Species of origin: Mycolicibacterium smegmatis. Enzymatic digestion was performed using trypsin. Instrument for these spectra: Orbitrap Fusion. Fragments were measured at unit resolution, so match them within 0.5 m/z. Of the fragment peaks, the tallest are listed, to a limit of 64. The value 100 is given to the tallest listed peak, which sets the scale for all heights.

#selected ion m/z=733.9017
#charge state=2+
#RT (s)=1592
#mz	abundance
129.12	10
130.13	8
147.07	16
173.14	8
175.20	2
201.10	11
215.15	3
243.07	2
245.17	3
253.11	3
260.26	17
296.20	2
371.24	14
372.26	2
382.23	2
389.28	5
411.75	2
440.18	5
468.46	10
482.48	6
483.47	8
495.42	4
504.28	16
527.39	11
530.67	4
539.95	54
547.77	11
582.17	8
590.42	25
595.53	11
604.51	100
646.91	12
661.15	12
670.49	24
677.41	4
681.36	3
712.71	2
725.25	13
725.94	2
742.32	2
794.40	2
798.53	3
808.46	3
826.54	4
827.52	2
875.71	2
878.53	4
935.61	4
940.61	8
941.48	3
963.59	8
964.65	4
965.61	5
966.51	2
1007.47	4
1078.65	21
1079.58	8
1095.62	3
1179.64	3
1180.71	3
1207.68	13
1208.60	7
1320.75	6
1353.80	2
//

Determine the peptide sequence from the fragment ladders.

A precursor at m/z 733.9017 with charge 2+ means a neutral mass of 1465.789 Da.

y ions, from the C-terminus, starting at water plus a proton (19.018):
y1 147.07: +128.05 = K/Q
y2 260.26: +113.19 = L/I
y3 389.28: +129.02 = E
y4 504.28: +115.00 = D
y ion 940.61: +436.33 = an unread stretch
y ion 1353.80: +413.19 = an unread stretch
The last y ion falls 113.00 short of MH+, which corresponds to L/I

b ions in order from the N-terminus, measured from a proton (1.007):
b2 201.10: +200.09 = tentatively A + E, or L/I + S, or T + V, order unknown
b4 371.24: +170.14 = tentatively A + V, or G + L/I, order unknown
b5 527.39: +156.15 = R
b ion 826.54: +299.15 = tentatively L/I + W, order unknown
b ion 963.59: +137.05 = H
b ion 1078.65: +115.06 = D
b ion 1207.68: +129.03 = E
b ion 1320.75: +113.07 = L/I
From the last b ion to the whole peptide (MH+, less water): 128.04 = K/Q

Between the cleavages of b 201.10 and y 1353.80, by the precursor mass: 87.10 = S

Putting the steps together: LS[gap 170.14]R[gap 299.15]HDEL(K/Q). This is not a full sequence. Leu and Ile weigh the same, so both are written L.

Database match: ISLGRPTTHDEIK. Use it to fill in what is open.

170.14 = LG (calculated 170.106)
299.15 = PTT (calculated 299.148)
Its calculated mass is 1465.789 Da, and the precursor gives 1465.789.

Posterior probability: 99%
Explained peaks:
147.07: y1
260.26: y2
389.28: y3
504.28: y4
940.61: y8
1353.80: y12
677.41: y12++
201.10: b2
371.24: b4
527.39: b5
826.54: b8
963.59: b9
1078.65: b10
1207.68: b11
604.51: b11++
1320.75: b12
661.15: b12++
129.12: y1-H2O
296.20: b3-H2O
808.46: b8-H2O
595.53: b11-H2O++
173.14: a2
798.53: a8
935.61: a9
1179.64: a11
539.95: b10++ or y9-H2O++
827.52: b8 13C
941.48: y8 13C
964.65: b9 13C
1208.60: b11 13C